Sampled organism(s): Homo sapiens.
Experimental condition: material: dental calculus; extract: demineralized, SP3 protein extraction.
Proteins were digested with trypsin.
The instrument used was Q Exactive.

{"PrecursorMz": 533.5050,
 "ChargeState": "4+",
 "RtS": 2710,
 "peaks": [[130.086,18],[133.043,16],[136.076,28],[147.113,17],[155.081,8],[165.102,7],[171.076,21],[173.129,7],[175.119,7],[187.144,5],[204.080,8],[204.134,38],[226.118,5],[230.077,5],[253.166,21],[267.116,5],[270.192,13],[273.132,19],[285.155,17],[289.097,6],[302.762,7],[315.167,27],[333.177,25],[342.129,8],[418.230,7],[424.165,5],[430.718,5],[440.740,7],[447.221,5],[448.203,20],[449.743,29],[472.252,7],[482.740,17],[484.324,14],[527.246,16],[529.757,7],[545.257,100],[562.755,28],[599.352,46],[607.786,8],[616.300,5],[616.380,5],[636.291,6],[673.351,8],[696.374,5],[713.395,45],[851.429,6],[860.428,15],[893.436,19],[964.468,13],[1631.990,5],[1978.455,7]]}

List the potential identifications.
IRITDNM[Oxidation]FC[Carbamidomethyl]AGYKPDEGK
Posterior probability: 99%

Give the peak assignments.
130.086 y1-NH3, 133.043 immonium C(cam), 136.076 immonium Y, 147.113 y1, 204.134 y2, 230.077 internal DN, 253.166 b2-NH3, 270.192 b2, 273.132 y5^2+, 289.097 internal C[Carbamidomethyl]AG, 315.167 y3-H2O, 333.177 y3, 342.129 internal PDE, 430.718 b7^2+, 447.221 y8^2+, 448.203 y4, 482.740 y9^2+, 484.324 b4, 527.246 y5-H2O, 545.257 y5, 562.755 y10^2+, 599.352 b5, 636.291 y11^2+, 673.351 y6, 696.374 b6-NH3, 713.395 b6, 860.428 b7, 893.436 y8, 964.468 y9

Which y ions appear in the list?
y1, y2, y3, y4, y5, y6, y8, y9, y10 and y11.